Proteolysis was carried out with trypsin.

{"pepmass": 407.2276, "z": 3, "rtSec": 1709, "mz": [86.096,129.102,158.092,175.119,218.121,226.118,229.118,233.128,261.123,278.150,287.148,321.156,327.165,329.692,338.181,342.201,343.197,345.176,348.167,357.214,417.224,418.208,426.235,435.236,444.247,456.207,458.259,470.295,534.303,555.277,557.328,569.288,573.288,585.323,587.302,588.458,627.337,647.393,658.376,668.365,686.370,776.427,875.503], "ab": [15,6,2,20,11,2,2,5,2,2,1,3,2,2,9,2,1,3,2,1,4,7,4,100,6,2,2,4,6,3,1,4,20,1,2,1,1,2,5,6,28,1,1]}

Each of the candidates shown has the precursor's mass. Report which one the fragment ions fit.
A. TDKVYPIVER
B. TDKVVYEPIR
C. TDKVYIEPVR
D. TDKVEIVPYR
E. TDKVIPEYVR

(D)

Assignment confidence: 99%
Fragment matches:
y1: 175.119
y2: 338.181
y3: 435.236
y3²⁺: 218.121
y4: 534.303
y5: 647.393
y6: 776.427
y7: 875.503
b3: 345.176
b4: 444.247
b5: 573.288
b5²⁺: 287.148
b6: 686.370
y1-NH3: 158.092
y2-NH3: 321.156
y3-H2O: 417.224
y3-NH3: 418.208
b3-H2O: 327.165
b4-H2O: 426.235
b5-H2O: 555.277
b6-H2O: 668.365
a6: 658.376
internal VE: 229.118
internal PY-CO: 233.128
internal PY: 261.123
internal VEI: 342.201
internal DKV: 343.197
internal KVE: 357.214
internal KVEI: 470.295
immonium L/I: 86.096